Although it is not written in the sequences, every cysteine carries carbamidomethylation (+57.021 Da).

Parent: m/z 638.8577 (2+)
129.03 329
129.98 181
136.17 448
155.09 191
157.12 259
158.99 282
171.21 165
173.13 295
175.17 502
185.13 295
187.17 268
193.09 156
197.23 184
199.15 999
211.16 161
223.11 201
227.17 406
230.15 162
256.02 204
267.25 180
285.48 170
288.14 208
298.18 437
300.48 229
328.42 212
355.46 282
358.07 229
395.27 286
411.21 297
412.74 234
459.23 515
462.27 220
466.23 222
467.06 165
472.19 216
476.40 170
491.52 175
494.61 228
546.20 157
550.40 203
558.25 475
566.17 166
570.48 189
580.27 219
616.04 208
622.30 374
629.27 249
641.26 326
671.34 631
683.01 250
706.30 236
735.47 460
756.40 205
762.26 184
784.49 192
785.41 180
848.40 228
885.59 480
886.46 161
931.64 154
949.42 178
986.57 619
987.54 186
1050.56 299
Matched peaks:
* 175.17 = y(1)
* 459.23 = y(3)
* 622.30 = y(4)
* 735.47 = y(5)
* 848.40 = y(6)
* 949.42 = y(7)
* 1050.56 = y(8)
* 227.17 = b(2)
* 157.12 = y(1)-H2O
* 411.21 = b(4)-H2O
* 199.15 = a(2)
* 136.17 = Y immonium
Candidate: ILTTLLYHM(ox)R
Confidence: 99%
Modifications: oxidation on M9 | Elemental formula: C58H97N15O15S | Precursor error: -0.1 ppm | Share of listed intensity explained: 28% | Bond coverage: 7 of 9 | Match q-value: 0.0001 | Protein: Acyl-CoA dehydrogenase (MSMEG_5199, A0R2Q7) | Neutral mass: 1275.701 Da | Residues the ladder does not order: H8-M9

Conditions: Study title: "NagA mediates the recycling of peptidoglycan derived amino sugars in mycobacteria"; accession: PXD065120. The sample was obtained from Mycolicibacterium smegmatis. Experimental condition: material: whole cells; medium: Middlebrook 7H9; time: mid-exponential phase (OD600 0.8); genotype: nagA deletion mutant. Enzyme: trypsin. The peptides were measured on Orbitrap Fusion. The fragment scans are low resolution (about ±0.5 m/z).